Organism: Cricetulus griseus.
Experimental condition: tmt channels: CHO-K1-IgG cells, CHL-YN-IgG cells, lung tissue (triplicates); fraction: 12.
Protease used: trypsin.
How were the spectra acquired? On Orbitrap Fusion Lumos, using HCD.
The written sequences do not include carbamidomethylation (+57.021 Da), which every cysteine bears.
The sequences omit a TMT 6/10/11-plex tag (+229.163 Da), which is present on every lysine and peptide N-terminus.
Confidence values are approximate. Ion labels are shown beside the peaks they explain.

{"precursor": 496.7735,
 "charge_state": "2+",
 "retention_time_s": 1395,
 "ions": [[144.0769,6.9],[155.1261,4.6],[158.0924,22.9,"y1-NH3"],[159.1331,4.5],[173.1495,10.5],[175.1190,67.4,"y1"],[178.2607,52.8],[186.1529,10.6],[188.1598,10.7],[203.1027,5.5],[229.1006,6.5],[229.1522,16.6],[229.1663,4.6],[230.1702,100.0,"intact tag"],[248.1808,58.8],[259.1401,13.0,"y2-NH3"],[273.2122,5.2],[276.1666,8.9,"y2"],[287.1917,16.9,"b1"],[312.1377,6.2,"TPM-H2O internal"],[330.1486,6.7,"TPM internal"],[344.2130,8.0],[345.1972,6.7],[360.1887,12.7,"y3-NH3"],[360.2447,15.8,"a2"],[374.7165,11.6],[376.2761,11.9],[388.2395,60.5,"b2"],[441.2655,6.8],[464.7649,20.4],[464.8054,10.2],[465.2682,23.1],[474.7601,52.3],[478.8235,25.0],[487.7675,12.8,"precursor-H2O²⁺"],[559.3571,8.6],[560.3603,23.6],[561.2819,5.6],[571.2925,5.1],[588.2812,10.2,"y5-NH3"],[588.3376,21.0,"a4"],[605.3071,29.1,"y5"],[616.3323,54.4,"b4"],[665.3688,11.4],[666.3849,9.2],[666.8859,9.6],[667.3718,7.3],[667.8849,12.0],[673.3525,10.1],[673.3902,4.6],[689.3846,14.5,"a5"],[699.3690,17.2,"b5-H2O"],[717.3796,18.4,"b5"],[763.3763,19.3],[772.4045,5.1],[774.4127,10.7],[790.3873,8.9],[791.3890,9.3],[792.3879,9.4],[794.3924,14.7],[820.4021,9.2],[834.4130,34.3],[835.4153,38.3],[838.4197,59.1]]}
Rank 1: GTPMTTR
ID confidence: confident, 98%
Mods: only the fixed ones
Calculated monoisotopic mass: 991.5324 Da
Explained intensity: 42%
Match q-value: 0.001
Precursor neutral mass: 991.532 Da